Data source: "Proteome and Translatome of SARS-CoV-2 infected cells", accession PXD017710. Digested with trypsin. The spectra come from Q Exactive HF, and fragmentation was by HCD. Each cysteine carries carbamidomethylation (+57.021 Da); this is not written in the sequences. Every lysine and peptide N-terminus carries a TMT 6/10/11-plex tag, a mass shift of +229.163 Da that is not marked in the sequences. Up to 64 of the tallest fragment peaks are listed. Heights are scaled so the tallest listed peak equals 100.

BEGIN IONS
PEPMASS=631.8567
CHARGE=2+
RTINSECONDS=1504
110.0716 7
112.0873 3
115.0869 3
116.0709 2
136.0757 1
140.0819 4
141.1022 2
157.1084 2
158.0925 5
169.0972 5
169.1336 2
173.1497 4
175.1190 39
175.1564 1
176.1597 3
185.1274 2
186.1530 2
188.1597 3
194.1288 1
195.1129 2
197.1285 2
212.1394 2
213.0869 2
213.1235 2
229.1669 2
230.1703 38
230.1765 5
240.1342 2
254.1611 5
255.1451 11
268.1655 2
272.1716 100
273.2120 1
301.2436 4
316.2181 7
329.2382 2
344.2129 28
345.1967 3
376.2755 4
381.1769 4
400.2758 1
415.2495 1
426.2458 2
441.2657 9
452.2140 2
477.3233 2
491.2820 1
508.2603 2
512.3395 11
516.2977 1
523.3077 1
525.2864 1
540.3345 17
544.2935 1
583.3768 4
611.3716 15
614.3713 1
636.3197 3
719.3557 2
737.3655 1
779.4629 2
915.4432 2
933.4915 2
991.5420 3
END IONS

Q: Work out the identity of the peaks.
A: y1 +R (175.12), y2 +P (272.17), b1 +N (344.21), b2 +P (441.27), b3 +V (540.33), b4 +A (611.37), b6 +PA (779.46), b8 +PD (991.54), y1-18 (157.11), y1-17 (158.09), y2-18 (254.16), y2-17 (255.15), b3-17 (523.31), a1 (316.22), a3 (512.34), a4 (583.38), internal-AP-28 (141.10), internal-AP (169.10), internal-PV-28 (169.13), internal-PV (197.13), internal-PD (213.09), internal-APA (240.13), internal-PVA (268.17), internal-PAPD (381.18), immonium R-17 (112.09), whole tag (230.17)

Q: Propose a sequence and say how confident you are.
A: NPVAPAPDPR
Reliability: very strong, 99%

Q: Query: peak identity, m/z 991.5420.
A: m/z 991.5420 is b8: the first 8 residues (NPVAPAPD), charge 1+.

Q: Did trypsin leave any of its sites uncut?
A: Count: 0.

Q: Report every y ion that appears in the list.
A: y1 and y2.

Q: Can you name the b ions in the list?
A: b1, b2, b3, b4, b6 and b8.